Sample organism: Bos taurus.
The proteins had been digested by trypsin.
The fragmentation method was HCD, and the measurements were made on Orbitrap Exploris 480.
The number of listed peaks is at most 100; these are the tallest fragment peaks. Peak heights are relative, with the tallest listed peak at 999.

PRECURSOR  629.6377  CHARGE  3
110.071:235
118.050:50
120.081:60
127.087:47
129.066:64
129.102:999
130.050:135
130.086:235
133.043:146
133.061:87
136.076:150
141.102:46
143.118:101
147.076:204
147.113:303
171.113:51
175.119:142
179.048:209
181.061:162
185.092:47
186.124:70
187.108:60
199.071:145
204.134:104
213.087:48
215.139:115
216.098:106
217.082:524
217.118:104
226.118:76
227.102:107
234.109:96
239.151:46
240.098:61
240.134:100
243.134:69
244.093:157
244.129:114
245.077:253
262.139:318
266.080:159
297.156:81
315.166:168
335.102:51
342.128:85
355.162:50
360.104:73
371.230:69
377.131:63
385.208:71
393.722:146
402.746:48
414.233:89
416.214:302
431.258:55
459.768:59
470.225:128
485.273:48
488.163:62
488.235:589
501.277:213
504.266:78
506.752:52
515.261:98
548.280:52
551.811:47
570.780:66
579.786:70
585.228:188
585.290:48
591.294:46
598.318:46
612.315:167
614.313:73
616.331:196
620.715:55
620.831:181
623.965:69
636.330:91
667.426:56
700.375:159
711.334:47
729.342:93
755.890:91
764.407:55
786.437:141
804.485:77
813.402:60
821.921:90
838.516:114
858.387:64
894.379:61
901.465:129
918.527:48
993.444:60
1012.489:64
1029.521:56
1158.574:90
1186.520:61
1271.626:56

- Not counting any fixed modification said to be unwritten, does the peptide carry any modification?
  Negative.

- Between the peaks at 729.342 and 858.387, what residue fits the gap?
  That is a gap of 129.045, so it matches glutamate (E) (residue mass 129.043).

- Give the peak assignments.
  147.113 y1 +K | 262.139 y2 +D | 488.235 y4 +PE | 616.331 y5 +K | 786.437 y7 +GI | 393.722 y7++ | 901.465 y8 +D | 1029.521 y9 +Q | 515.261 y9++ | 1158.574 y10 +E | 579.786 y10++ | 636.330 y11++ +I | 700.375 y12++ +K | 764.407 y13++ +Q | 821.921 y14++ +D | 548.280 y14+++ | 591.294 y15+++ +E | 245.077 b2 +DE | 360.104 b3 +D | 488.163 b4 +Q | 729.342 b6 +KI | 858.387 b7 +E | 129.102 y1-H2O | 130.086 y1-NH3 | 244.129 y2-H2O | 470.225 y4-H2O | 598.318 y5-H2O | 385.208 y7-NH3++ | 1012.489 y9-NH3 | 506.752 y9-NH3++ | 570.780 y10-H2O++ | 755.890 y13-NH3++ | 711.334 b6-H2O | 217.082 a2 | 623.965 precursor-NH3+++ | 342.128 int(PED) | 371.230 int(KIE) | 414.233 int(DGIK) | 485.273 int(DQKI)

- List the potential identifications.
  1. DEDQKIEQDGIKPEDK [near certain]